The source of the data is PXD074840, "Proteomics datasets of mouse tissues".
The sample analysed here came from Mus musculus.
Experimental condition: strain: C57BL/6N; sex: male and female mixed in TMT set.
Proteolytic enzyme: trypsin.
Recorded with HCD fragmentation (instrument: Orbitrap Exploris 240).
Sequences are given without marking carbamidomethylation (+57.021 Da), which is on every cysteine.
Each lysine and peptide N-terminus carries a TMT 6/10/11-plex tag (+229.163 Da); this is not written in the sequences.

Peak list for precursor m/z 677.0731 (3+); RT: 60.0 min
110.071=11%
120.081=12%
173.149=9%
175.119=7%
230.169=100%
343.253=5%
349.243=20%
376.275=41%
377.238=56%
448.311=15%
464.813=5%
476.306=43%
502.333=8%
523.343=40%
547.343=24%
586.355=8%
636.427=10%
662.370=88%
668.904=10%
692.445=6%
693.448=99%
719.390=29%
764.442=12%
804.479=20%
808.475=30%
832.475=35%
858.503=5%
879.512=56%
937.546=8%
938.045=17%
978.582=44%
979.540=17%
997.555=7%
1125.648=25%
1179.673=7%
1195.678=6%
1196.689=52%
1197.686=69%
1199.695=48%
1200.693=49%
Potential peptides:
  ILKDQDLQDILTR (confidence 90%)
Formula: C84[13C]8H159N21[15N]2O27
Precursor error: -0.5 ppm
Bond coverage: 5 of 12
Stretches of unproven order: L2-D4, Q5-D6, L7-D9, I10-T12
Peak identities: 175.119 -> y1, 502.333 -> y4, 858.503 -> y7, 343.253 -> b1, 464.813 -> b4^2, 586.355 -> b6^2, 764.442 -> b9^2, 230.169 -> whole tag
Probably mixed in: FVADGIFK (2+), giving 376.275 -> y1, 476.306 -> b2, 523.343 -> y2, 547.343 -> b3, 636.427 -> y3, 662.370 -> b4, 693.448 -> y4, 719.390 -> b5, 808.475 -> y5, 832.475 -> b6, 879.512 -> y6, 978.582 -> y7, 979.540 -> b7